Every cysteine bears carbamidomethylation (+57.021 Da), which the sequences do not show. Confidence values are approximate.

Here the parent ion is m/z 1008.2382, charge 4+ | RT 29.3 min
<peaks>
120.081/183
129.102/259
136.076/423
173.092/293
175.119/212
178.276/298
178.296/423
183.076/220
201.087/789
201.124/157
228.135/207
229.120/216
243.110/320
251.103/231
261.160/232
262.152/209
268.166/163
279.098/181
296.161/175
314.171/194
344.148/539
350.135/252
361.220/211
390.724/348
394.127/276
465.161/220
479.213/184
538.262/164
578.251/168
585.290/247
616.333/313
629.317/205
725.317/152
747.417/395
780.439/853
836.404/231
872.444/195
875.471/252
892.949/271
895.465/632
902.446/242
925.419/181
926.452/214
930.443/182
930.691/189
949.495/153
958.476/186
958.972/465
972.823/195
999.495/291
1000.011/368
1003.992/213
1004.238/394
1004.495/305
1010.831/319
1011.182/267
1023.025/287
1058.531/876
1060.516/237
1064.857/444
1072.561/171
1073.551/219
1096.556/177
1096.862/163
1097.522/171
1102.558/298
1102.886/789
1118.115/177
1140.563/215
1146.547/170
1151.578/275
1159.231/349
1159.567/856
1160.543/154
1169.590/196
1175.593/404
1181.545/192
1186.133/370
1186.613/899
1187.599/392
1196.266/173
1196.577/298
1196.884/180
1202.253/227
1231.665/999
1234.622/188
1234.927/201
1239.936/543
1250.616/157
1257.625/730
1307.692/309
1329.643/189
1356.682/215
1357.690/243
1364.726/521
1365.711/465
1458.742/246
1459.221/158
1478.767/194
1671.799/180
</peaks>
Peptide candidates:
* LDDYAFLYNWDNEPKEDTTLQNLPMKQPFQLSR, 0.90
PTMs: none; Formula: C182H269N45O57S; Theoretical neutral mass: 4028.9255 Da; Bonds covered: 13 of 32; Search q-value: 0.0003; Protein: Acrosomal protein KIAA1210 (Kiaa1210, E9Q0C6); Location: 1278-1310; Organism: Mus musculus
What each peak is: 120.081 imm(F), 136.076 imm(Y), 175.119 y1+, 201.124 a2+, 229.120 b2+, 262.152 y2+, 344.148 b3+, 350.135 int DYA, 394.127 int DDY, 465.161 int DDYA, 578.251 b5+, 616.333 y10++, 725.317 b6+, 747.417 y6+, 875.471 y7+, 1003.992 precursor-NH3++++, 1004.238 precursor-NH3++++ isotope, 1004.495 precursor-NH3++++ 2nd isotope, 1064.857 y26+++, 1073.551 y18++, 1102.558 y27+++, 1102.886 y27+++ isotope, 1151.578 y28+++, 1186.133 y20++, 1231.665 y10+, 1307.692 y22++, 1356.682 y23-NH3++

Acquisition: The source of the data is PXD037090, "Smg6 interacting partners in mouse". This one is from Mus musculus. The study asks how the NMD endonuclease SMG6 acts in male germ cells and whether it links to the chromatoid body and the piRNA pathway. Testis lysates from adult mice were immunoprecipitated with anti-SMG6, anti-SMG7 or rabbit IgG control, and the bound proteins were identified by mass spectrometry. The sample was digested using trypsin. Tandem mass spectra were obtained on LTQ Orbitrap Elite by means of HCD fragmentation.